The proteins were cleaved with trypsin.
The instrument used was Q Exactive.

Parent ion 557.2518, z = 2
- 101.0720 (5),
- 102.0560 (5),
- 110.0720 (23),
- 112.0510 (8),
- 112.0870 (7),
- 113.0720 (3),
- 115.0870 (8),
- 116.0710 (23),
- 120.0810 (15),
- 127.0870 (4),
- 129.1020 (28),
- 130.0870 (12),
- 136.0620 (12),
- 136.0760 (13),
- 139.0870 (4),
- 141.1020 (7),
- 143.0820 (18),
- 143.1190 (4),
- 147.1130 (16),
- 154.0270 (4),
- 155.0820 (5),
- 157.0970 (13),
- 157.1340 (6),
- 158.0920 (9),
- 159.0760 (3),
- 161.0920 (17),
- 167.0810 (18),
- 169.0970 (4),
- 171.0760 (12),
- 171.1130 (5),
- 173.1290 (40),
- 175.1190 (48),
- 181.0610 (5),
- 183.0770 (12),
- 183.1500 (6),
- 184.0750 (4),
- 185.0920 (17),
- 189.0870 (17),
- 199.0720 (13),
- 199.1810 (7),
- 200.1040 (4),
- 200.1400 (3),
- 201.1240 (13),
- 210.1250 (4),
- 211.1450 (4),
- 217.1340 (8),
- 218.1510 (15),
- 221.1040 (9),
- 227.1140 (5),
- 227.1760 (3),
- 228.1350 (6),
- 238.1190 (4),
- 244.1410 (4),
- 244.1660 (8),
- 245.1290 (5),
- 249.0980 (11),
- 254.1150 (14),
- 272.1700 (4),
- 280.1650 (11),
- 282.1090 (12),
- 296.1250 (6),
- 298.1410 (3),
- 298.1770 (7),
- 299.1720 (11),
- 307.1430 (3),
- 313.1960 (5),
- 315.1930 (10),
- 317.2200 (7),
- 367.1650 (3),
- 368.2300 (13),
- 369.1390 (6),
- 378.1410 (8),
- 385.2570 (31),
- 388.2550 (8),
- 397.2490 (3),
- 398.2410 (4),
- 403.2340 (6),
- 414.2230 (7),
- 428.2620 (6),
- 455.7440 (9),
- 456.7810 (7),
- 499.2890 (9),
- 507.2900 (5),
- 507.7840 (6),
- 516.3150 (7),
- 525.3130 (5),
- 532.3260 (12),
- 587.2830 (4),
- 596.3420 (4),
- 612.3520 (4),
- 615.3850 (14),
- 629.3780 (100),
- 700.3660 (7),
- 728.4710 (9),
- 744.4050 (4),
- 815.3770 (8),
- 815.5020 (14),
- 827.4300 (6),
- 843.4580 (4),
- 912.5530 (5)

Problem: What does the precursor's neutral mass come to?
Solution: 1112.489 Da; that is (m/z − 1.00728) times 2.

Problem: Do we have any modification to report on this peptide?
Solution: Yes, it bears phosphorylation on T3.

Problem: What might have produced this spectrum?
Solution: STT(ph)DPFPLR (95%)

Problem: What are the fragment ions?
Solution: immonium R-NH3 = 112.0870, immonium F = 120.0810, y1-NH3 = 158.0920, a2 = 161.0920, b2-H2O = 171.0760, y1 = 175.1190, b2 = 189.0870, y5++ = 315.1930, y3-NH3 = 368.2300, y3 = 385.2570, y7-H3PO4++ = 414.2230, y4 = 532.3260, y5-NH3 = 612.3520, y5 = 629.3780, y6 = 744.4050

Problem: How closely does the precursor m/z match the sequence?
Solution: A theoretical m/z of 557.2524 puts the error at -1.2 ppm.

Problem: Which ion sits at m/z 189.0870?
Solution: The annotation at m/z 189.0870 is b2, which stands for the first 2 residues (ST), charge 1+.